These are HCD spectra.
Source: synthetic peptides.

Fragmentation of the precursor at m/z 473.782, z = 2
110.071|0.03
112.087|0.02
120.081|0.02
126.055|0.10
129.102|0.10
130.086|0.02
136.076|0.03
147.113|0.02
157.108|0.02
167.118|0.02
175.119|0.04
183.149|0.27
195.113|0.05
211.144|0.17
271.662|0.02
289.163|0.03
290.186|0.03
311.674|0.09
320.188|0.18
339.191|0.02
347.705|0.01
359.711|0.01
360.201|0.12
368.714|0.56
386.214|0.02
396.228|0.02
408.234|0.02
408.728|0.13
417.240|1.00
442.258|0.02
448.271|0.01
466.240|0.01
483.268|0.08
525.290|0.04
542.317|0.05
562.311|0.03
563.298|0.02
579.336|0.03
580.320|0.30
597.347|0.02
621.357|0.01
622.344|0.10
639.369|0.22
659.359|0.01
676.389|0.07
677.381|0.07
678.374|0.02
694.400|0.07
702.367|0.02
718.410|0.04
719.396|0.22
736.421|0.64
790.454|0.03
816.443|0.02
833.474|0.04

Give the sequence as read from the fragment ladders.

The precursor has m/z 473.782 and charge 2+, which gives a neutral mass of 945.549 Da.

y series, read from the C-terminus, starting from water plus a proton (19.018):
y1 175.119: +156.101 = R
y(n) 289.163: +114.044 = a mass that would fit N, or G + G
y(n) 542.317: +253.154 = a gap consistent with P + R
y(n) 639.369: +97.052 = P
y(n) 736.421: +97.052 = P
y(n) 833.474: +97.053 = P
From the last y ion to the whole peptide (MH+): 113.08 = L/I

From these steps alone: LPPP{253.154}{114.044}R. L is written for L/I.

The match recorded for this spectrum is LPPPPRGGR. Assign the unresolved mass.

PR weighs 253.154, for the gap of 253.154.
GG weighs 114.043, for the gap of 114.044.
Peptide mass: 945.551 Da (calculated).

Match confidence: confident, 99%
Peaks accounted for:
y8++: 417.24
y7: 736.42
y7++: 368.71
a2: 183.15
y7-NH3: 719.40
y6: 639.37
y6++: 320.19
b2: 211.14
y8-NH3++: 408.73
y7-NH3++: 360.20
y6-NH3: 622.34
y6-NH3++: 311.67
internal PP: 195.11
y5: 542.32
y1: 175.12
y5-NH3: 525.29
y8: 833.47
b3-H2O: 290.19
internal PPPRGG: 562.31
y3: 289.16
imm. R-NH3: 112.09
internal PP-CO: 167.12
y1-H2O: 157.11
y5++: 271.66
y8-NH3: 816.44
internal PPRG: 408.23